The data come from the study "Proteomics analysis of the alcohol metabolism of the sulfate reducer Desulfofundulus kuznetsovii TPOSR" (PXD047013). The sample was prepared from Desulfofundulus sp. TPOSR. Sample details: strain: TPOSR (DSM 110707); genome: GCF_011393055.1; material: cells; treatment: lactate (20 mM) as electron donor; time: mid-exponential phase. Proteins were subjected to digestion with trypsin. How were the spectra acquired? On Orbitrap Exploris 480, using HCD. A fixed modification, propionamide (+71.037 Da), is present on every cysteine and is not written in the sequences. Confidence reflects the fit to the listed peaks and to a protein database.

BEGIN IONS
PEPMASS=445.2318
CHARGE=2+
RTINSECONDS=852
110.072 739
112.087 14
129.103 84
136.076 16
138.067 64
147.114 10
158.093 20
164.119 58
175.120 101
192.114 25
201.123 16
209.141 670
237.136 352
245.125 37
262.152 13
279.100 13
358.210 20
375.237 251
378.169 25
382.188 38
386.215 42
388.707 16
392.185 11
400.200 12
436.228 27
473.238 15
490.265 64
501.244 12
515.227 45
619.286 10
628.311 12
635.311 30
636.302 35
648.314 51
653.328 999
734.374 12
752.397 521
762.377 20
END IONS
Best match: HVYDLSR
Est. probability: 0.99
PTMs: none; Formula: C39H60N12O12; Bond coverage: 6 of 6; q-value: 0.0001; From protein: 1,4-alpha-glucan branching enzyme (SAMN02745219_00624, A0A1M6CBA7); Location: 561-567; Measured neutral mass: 888.449 Da
Labelled peaks: y5 = 653.33, Imm-H = 110.07, a2 = 209.14, y6 = 752.40, b2 = 237.14, y3 = 375.24, y1 = 175.12, y4 = 490.27, b4 = 515.23, b3-H2O = 382.19, y2-NH3 = 245.13, y5-NH3 = 636.30, precursor-H2O++ = 436.23, internal VYD = 378.17, y3-NH3 = 358.21, y1-NH3 = 158.09, internal LS = 201.12, Imm-Y = 136.08, y4-NH3 = 473.24, Imm-R-NH3 = 112.09, y2 = 262.15, internal YD = 279.10, b5 = 628.31, b3 = 400.20, internal YDL = 392.19